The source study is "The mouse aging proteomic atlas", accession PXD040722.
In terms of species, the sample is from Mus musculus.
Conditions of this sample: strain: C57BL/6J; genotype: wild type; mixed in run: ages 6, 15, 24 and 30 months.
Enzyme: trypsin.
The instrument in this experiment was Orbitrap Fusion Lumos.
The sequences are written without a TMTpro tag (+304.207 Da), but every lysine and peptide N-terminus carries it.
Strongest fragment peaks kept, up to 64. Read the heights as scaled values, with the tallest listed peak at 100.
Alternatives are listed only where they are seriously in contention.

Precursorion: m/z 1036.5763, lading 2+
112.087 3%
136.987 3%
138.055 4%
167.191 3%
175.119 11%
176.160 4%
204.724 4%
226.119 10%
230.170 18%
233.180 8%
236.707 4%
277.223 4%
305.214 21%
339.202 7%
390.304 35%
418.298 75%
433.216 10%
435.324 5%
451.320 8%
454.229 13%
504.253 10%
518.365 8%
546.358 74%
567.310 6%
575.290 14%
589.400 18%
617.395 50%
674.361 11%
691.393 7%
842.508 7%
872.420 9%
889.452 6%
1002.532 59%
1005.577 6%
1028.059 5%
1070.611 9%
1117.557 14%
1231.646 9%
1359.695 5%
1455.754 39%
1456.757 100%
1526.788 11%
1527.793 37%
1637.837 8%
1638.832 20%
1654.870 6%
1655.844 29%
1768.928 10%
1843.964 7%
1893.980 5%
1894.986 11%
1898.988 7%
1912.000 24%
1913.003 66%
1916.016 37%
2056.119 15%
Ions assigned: b1+ = 418.30, b2+ = 546.36, y11+ = 1002.53, b3+ = 617.40, y15+ = 1455.75, a1+ = 390.30, cleaved tag = 305.21, a3+ = 589.40, y7+ = 575.29, y12+ = 1117.56, int PQLD = 454.23, y16+ = 1526.79, y1+ = 175.12, y8+ = 674.36, int PQ = 226.12, y5+ = 433.22, y6+ = 504.25, b7+ = 1070.61, y10-NH3+ = 872.42, y17-NH3+ = 1637.84, a2+ = 518.37, int PQL = 339.20, b5+ = 842.51, y10+ = 889.45, int PQLDI = 567.31, prec-NH3++ = 1028.06, imm(R-NH3) = 112.09
Top candidate: LQAPQLDINTVAAGGGSR, 99%
Mods: only the fixed ones; Formula: C82[13C]7H151N25[15N]2O29; Monoisotopic mass: 2071.1347 Da; Matched intensity: 54%; Bond coverage: 12 of 17; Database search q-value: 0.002; Taxon: Mus musculus; Measured neutral mass: 2071.138 Da; Specificity: one end was not made by the enzyme